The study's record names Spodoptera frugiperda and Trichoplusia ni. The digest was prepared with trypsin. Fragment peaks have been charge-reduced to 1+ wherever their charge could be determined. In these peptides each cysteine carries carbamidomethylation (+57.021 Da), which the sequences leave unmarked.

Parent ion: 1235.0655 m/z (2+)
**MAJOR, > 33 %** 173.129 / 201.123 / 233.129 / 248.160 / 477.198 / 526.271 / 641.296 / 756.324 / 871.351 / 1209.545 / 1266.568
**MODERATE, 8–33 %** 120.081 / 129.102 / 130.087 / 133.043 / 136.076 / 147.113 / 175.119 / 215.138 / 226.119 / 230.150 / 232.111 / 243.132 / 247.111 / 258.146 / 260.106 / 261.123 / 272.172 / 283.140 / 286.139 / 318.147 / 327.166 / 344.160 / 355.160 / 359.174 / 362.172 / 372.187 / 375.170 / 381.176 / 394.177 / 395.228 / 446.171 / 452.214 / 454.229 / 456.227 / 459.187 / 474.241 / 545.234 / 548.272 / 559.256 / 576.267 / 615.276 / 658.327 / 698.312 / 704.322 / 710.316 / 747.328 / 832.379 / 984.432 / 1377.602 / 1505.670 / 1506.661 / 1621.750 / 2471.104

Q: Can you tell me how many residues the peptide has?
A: Residue count: 22.

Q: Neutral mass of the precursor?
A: 2468.116 Da, i.e. (m/z − 1.00728) × 2.

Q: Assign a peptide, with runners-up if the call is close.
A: TVGNPYTDVQQGPQIDN(+0.98)DMFTK
Probability correct: 99%

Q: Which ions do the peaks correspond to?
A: 147.11 y1; 248.16 y2; 395.23 y3; 526.27 y4; 641.30 y5; 756.32 y6; 871.35 y7; 984.43 y8; 1209.55 y10; 1266.57 y11; 1621.75 y14; 201.12 b2; 258.15 b3; 372.19 b4; 129.10 y1-H2O; 130.09 y1-NH3; 1377.60 y12-NH3; 1505.67 y13-NH3; 355.16 b4-NH3; 452.21 b5-NH3; 615.28 b6-NH3; 173.13 a2; 230.15 a3; 226.12 int. PQ; 233.13 int. PY-CO; 261.12 int. PY; 283.14 int. QGP; 344.16 int. PYT-H2O; 362.17 int. PYT; 454.23 int. PQID; 477.20 int. PYTD; 576.27 int. PYTDV; 704.32 int. PYTDVQ; 120.08 imm F; 136.08 imm Y; 1506.66 y13-NH3 isotope